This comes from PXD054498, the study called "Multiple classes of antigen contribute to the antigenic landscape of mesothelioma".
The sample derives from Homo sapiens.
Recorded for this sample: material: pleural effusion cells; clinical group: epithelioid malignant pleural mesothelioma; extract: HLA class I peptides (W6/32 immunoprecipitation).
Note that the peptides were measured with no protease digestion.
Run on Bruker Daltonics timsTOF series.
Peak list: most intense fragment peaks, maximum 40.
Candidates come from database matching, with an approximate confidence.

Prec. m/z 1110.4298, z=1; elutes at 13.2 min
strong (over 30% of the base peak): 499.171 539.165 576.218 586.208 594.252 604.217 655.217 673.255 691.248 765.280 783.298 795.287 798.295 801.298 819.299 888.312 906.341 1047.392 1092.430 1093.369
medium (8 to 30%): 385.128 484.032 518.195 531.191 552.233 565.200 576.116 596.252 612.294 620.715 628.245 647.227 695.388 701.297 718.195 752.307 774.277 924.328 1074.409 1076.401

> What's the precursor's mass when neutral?
1109.423 Da, which is the difference m/z − 1.00728 multiplied by 1.

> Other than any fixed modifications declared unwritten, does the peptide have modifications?
Modifications to report: none.

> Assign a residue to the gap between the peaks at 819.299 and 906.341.
The gap amounts to 87.042; the matching residue is serine (S) at residue mass 87.032.

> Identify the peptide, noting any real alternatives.
GEGDSASSQSW (confidence 0.99)

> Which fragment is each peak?
* 499.171 = b6-H2O
* 576.218 = y5-H2O
* 586.208 = b7-H2O
* 594.252 = y5
* 604.217 = b7
* 673.255 = b8-H2O
* 691.248 = b8
* 752.307 = y7
* 801.298 = b9-H2O
* 819.299 = b9
* 888.312 = b10-H2O
* 906.341 = b10
* 1092.430 = parent-H2O
* 1093.369 = parent-NH3

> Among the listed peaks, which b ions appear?
b7, b8, b9 and b10.